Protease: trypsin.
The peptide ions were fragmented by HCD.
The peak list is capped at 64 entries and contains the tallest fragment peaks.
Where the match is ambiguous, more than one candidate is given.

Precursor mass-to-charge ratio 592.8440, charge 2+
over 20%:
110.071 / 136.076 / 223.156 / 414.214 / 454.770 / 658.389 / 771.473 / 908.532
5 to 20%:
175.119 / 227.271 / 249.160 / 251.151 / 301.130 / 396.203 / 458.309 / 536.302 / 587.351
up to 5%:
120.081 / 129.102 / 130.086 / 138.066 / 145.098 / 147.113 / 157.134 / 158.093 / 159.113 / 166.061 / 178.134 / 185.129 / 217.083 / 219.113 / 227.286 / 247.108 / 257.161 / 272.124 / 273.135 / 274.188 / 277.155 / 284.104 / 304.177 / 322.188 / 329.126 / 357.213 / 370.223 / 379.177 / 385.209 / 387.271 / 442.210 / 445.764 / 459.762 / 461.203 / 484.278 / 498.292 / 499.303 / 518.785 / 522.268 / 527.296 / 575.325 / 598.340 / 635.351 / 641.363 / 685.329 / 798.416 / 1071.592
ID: LYHIAEALVR (confident, 99%)
Modifications: none
Elemental formula: C55H89N15O14
Calculated mass: 1183.6713 Da
Precursor error: +1.8 ppm
Cleavages seen: 9 of 9
Residues the ladder does not order: none
Peak identities:
mz,ion
110.07,imm. H
136.08,imm. Y
157.13,int. IA-CO
158.09,y1-NH3
175.12,y1
185.13,int. IA
223.16,int. HI-CO
249.16,a2
251.15,int. HI
257.16,y2-NH3
272.12,int. AEA
273.14,int. YH-CO
274.19,y2
277.16,b2
301.13,int. YH
322.19,int. HIA
385.21,int. IAEA
387.27,y3
396.20,b3-H2O
414.21,b3
445.76,y8-H2O^2
454.77,y8^2
458.31,y4
499.30,a4
527.30,b4
536.30,y9^2
587.35,y5
598.34,b5
641.36,y6-NH3
658.39,y6
771.47,y7
798.42,b7
908.53,y8
1071.59,y9